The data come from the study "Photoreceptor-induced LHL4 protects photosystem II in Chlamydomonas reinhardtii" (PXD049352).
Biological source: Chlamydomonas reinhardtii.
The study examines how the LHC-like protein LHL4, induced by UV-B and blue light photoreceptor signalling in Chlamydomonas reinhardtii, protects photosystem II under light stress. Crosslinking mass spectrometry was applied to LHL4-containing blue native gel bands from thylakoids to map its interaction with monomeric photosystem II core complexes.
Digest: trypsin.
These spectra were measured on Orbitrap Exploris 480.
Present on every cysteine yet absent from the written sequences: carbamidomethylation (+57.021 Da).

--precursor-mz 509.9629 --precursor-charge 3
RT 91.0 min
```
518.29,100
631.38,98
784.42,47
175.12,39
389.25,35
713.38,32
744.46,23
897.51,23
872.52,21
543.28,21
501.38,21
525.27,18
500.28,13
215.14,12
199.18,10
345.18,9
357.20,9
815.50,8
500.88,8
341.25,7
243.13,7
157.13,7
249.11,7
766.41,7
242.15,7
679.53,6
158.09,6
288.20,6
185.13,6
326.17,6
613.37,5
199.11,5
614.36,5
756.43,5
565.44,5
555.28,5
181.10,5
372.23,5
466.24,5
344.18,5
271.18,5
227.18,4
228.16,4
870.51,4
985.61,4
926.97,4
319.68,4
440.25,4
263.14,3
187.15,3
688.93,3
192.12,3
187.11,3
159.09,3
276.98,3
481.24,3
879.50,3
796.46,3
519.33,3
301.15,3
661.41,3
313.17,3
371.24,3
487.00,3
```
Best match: KTDPTLGALLETLR, near certain, 99%
Mods: none
From protein: Carboxypeptidase (CHLRE_17g734900v5, A0A2K3CRC1)
Position in protein: 85-98
Protein's organism: Chlamydomonas reinhardtii
Measured neutral mass: 1526.867 Da
Stretches of unproven order: K1-D3, P4-T5
Labelled peaks:
```
518.29,100 <y4>
631.38,98 <y5>
784.42,47 <b8>
175.12,39 <y1>
389.25,35 <y3>
713.38,32 <b7>
744.46,23 <y6>
897.51,23 <b9>
872.52,21 <y8>
543.28,21 <b5>
501.38,21 <n/a>
525.27,18 <b5-H2O>
500.28,13 <y4-H2O>
215.14,12 <internal TL>
199.18,10 <internal LL-CO>
345.18,9 <b3>
357.20,9 <b7(2+)>
815.50,8 <y7>
500.88,8 <n/a>
341.25,7 <n/a>
243.13,7 <internal LE>
157.13,7 <internal AL-CO>
249.11,7 <n/a>
766.41,7 <b8-H2O>
242.15,7 <internal LGA>
679.53,6 <n/a>
158.09,6 <y1-NH3>
288.20,6 <y2>
185.13,6 <internal AL>
326.17,6 <internal LET-H2O>
613.37,5 <y5-H2O>
199.11,5 <internal PT>
614.36,5 <n/a>
756.43,5 <a8>
565.44,5 <n/a>
555.28,5 <n/a>
181.10,5 <internal PT-H2O>
372.23,5 <y3-NH3>
466.24,5 <n/a>
344.18,5 <internal LET>
271.18,5 <y2-NH3>
227.18,4 <internal LL>
228.16,4 <n/a>
870.51,4 <n/a>
985.61,4 <y9>
926.97,4 <n/a>
319.68,4 <b6-H2O(2+)>
440.25,4 <b9-H2O(2+)>
263.14,3 <b5-H2O(2+)>
187.15,3 <internal TL-CO>
688.93,3 <n/a>
192.12,3 <n/a>
187.11,3 <n/a>
159.09,3 <n/a>
276.98,3 <n/a>
481.24,3 <n/a>
879.50,3 <b9-H2O>
796.46,3 <n/a>
519.33,3 <n/a>
301.15,3 <n/a>
661.41,3 <n/a>
313.17,3 <n/a>
371.24,3 <y3-H2O>
487.00,3 <n/a>
```